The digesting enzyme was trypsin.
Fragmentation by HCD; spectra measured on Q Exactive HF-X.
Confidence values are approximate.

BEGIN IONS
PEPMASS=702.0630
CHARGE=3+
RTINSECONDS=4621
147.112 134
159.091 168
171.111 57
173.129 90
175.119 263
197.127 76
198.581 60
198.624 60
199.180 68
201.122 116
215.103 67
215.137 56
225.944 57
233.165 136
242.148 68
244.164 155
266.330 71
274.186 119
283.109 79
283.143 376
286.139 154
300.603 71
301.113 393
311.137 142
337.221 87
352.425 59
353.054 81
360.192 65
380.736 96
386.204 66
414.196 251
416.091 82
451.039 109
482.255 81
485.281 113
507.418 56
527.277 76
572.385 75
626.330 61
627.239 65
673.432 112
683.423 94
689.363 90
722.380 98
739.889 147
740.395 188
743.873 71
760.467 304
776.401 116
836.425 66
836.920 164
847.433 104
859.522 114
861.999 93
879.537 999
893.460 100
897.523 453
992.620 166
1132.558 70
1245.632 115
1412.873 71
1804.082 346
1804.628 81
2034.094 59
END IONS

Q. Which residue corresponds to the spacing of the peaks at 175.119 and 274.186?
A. The observed gap, 99.067, agrees with the residue mass of valine (V), 99.068.

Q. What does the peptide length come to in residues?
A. Its length is 19 residues.

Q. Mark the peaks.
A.
175.119,y1
274.186,y2
572.385,y5
673.432,y6
337.221,y6^2
760.467,y7
380.736,y7^2
859.522,y8
861.999,y16^2
897.523,y17^2
311.137,b2
1132.558,b10
1245.632,b11
283.143,a2

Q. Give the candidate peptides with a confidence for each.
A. FYAFGRVFSGLVSTGLKVR (prob. 99%)

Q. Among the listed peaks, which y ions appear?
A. y1, y2, y5, y6, y7, y8, y16 and y17.